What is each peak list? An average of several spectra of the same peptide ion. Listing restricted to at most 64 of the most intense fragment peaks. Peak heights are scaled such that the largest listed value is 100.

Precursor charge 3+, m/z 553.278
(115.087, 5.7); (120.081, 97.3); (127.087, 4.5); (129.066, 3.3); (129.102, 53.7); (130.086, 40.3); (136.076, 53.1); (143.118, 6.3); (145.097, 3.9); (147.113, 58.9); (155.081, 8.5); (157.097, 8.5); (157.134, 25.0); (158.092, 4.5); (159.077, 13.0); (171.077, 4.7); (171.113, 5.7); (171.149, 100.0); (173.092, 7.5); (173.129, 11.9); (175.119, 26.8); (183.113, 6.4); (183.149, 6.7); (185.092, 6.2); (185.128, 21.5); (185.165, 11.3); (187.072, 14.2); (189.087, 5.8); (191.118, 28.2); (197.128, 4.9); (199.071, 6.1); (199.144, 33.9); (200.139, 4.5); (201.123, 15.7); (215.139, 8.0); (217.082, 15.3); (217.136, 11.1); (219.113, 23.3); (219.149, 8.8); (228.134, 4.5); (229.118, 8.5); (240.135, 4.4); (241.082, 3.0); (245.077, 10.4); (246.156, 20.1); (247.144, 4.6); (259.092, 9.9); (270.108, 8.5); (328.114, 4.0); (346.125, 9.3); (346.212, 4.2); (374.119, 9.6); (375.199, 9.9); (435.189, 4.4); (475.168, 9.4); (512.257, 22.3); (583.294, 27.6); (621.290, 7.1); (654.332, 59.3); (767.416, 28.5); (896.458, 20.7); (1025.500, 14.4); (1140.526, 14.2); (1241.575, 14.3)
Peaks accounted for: a2 = 171.149, immonium F = 120.081, y6 = 654.332, b2 = 199.144, y7 = 767.416, int(FA-CO) = 191.118, y5 = 583.294, y1 = 175.119, int(IA-CO) = 157.134, int(FA) = 219.113, y4 = 512.257, int(IA) = 185.128, y8 = 896.458, y2 = 246.156, int(TD) = 217.082, y9 = 1025.500, y11 = 1241.575, y10 = 1140.526, int(DE) = 245.077, y3 = 375.199, int(EE) = 259.092, int(DEE) = 374.119, int(TDEE) = 475.168, int(TDE) = 346.125, int(VF-CO) = 219.149, int(AT-H2O) = 155.081, int(AT) = 173.092, y11(2+) = 621.290, int(TD-H2O) = 199.071, int(TD-CO) = 189.087, int(VF) = 247.144, y1-NH3 = 158.092, int(FATD) = 435.189, b3 = 346.212, int(TDE-H2O) = 328.114, int(AT-CO) = 145.097, int(EE-H2O) = 241.082
Sequence: VVFATDEEIAAHEAR (secure)
PTMs: none | Bond coverage: 13 of 14 | From protein: DNA polymerase III subunit epsilon (dnaQ, P03007) | Protein positions: 214-228 | Species: Escherichia coli | Order taken from the database: none

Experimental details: Species: Escherichia coli. These are HCD spectra.